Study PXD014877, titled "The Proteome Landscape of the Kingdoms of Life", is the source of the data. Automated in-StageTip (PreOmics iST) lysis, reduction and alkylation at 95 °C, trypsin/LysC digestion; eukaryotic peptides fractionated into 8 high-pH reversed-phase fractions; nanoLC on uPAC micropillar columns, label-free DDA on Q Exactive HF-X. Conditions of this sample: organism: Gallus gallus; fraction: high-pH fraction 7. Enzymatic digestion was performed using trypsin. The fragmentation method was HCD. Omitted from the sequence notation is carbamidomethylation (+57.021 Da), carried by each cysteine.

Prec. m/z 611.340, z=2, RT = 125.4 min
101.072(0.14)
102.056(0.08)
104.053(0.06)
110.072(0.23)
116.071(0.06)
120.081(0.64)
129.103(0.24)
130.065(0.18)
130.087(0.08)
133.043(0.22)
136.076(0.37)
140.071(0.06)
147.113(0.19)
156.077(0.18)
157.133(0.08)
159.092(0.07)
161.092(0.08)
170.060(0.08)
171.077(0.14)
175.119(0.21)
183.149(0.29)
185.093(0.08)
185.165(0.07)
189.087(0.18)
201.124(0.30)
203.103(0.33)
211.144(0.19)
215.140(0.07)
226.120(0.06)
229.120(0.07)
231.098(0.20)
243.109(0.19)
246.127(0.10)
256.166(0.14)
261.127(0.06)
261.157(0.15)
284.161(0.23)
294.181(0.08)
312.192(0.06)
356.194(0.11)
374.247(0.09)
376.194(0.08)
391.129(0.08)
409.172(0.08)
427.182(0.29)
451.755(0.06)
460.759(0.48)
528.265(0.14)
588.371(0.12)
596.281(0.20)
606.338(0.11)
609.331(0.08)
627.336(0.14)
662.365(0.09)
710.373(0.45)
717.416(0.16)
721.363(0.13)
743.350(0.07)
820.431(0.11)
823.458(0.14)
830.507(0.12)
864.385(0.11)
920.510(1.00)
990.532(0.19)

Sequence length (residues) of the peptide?
The peptide has 11 residues.

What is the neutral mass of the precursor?
The value is 1220.665 Da, the product of (m/z − 1.00728) and 2.

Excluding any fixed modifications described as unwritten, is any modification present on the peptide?
No.

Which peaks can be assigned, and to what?
y1 +K 147.113, y2 +F 294.181, y5 +SEV 609.331, y6 +T 710.373, y7 +I 823.458, y8 +P 920.510, y8++ 460.759, b2 +ST 189.087, y1-H2O 129.103, y1-NH3 130.087, y8-H2O++ 451.755, b2-H2O 171.077, b3-H2O 284.161, a2 161.092, int(TIP) 312.192, int(PITSE) 528.265, int(PITSEV) 627.336, imm(E) 102.056, imm(F) 120.081

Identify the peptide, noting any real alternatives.
STIPITSEVFK (confident)

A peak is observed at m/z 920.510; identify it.
Identity of m/z 920.510: y8 - the last 8 residues (PITSEVFK), charge 1+.

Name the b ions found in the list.
b2.